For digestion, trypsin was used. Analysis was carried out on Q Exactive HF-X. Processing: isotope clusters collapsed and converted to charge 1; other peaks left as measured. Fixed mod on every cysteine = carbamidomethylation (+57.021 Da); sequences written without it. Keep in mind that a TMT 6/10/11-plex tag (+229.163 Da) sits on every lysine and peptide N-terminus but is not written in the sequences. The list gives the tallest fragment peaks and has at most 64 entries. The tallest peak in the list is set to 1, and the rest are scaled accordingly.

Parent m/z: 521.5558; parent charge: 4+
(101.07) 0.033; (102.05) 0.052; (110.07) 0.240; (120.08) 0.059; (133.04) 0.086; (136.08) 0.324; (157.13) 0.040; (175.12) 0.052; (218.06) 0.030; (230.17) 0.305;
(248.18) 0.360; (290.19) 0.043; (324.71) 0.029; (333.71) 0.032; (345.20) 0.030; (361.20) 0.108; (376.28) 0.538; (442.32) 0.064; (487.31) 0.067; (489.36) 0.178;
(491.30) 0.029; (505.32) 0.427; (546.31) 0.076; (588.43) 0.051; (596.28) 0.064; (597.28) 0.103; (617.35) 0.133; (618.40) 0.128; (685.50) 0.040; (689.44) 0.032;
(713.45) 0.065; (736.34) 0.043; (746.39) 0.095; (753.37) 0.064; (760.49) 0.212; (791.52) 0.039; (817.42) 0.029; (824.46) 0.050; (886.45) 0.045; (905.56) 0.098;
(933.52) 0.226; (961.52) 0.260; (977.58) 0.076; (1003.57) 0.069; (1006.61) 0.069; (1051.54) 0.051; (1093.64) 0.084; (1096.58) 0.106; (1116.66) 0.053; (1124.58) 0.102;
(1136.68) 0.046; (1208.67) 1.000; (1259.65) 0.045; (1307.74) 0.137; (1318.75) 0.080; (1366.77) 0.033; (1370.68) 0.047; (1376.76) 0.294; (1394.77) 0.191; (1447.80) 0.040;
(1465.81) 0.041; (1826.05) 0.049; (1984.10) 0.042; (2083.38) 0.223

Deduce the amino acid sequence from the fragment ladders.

The precursor sits at m/z 521.5558 with charge 4+, so the neutral mass is 2082.194 Da.

Start at 19.018 (water plus a proton) and follow the y series from the C-terminus:
y1 376.28: +357.26 = K(+229.16)
y2 505.32: +129.04 = E
y3 618.40: +113.08 = L/I
y4 689.44: +71.04 = A
From the final y ion to the whole peptide (MH+): 1393.76 = residues not identified by this step

Stepping through the b ions from the N-terminus, beginning from a proton (1.007):
b 791.52: +790.51 = residues not identified by this step
b 905.56: +114.04 = N
b 1006.61: +101.05 = T
b 1093.64: +87.03 = S
b 1208.67: +115.03 = D
b 1307.74: +99.07 = V
b 1394.77: +87.03 = S
b 1465.81: +71.04 = A
The gap from the last b ion to the whole peptide (MH+, less water) is 599.38, which corresponds to residues not identified by this step

That gives {790.51}NTSDVSALEK; these steps do not settle the rest. Read L as L or I.

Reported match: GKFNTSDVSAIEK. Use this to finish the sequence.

790.51 Da is (tmt)-GK(tmt)F, whose residues add up to 790.511.
Its calculated mass is 2082.193 Da, and the precursor gives 2082.194.

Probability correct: 99%
Interpreted peaks: 1208.67: b7 | 376.28: y1 | 505.32: y2 | 230.17: tag ion | 1376.76: b9-H2O | 1394.77: b9 | 1307.74: b8 | 618.40: y3 | 905.56: b4 | 1093.64: b6 | 1006.61: b5 | 487.31: y2-H2O | 120.08: immonium F | 102.05: immonium E | 1465.81: b10 | 1447.80: b10-H2O | 791.52: b3 | 1366.77: a9 | 689.44: y4